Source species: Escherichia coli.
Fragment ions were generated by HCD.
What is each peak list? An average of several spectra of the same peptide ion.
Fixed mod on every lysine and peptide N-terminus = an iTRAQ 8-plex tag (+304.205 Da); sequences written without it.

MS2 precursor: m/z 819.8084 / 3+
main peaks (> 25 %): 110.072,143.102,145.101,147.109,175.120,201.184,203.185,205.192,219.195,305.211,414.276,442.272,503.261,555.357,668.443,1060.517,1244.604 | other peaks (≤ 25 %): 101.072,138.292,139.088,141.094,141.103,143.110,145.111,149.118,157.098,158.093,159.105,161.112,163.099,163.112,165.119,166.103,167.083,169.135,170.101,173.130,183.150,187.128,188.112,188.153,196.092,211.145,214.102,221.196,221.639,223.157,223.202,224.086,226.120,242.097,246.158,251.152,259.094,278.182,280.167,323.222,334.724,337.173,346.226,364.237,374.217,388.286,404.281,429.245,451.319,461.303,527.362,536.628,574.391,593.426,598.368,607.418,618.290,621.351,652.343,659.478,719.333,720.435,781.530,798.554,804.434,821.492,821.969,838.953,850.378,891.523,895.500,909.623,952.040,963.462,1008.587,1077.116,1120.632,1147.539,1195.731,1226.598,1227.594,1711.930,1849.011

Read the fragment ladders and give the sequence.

Precursor at m/z 819.8084 and 3+, hence neutral mass 2456.403 Da.

y fragments, read from the C-terminus, starting with one water and one proton (19.018):
y1 175.120: +156.102 = R
y2 246.158: +71.038 = A
y3 374.217: +128.059 = Q
y4 503.261: +129.044 = E
y5 618.290: +115.029 = D
y6 719.333: +101.043 = T
y7 850.378: +131.045 = M
y8 963.462: +113.084 = L/I
y9 1060.517: +97.055 = P
y10 1147.539: +87.022 = S
y11 1244.604: +97.065 = P
Subtract the last y ion from the whole peptide (MH+): 1212.81 = a gap of unknown composition

Series: b; read from: N-terminus; start: a proton (1.007):
b1 442.272: +441.265 = H with the terminal +304.21
b2 555.357: +113.085 = L/I
b3 668.443: +113.086 = L/I
b4 781.530: +113.087 = L/I

Given the precursor mass, the b ion at 781.530 and the y ion at 1244.604 break bonds that are 432.28 apart: K(+304.21)

With a calculated mass of 2456.403 Da, HILLKPSPIMTDEQAR is the matched peptide. Telling L from I takes more than these masses.

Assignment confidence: confident, 99%
Labelled peaks:
mz,ion
1244.604,y11
442.272,b1
503.261,y4
110.072,immonium H
555.357,b2
1060.517,y9
175.120,y1
668.443,b3
305.211,cleaved tag
414.276,a1
607.418,b5(2+)
781.530,b4
850.378,y7
374.217,y3
183.150,int PI-28
719.333,y6
527.362,a2
278.182,b2(2+)
838.953,y12(2+)
211.145,int PI
1147.539,y10
158.093,y1-17
334.724,b3(2+)
952.040,y14(2+)
1227.594,y11-18 isotope
1008.587,y15(2+)
246.158,y2
618.290,y5
221.639,b1(2+)
963.462,y8
1226.598,y11-18
659.478,int LLK
895.500,y13(2+)
101.072,immonium Q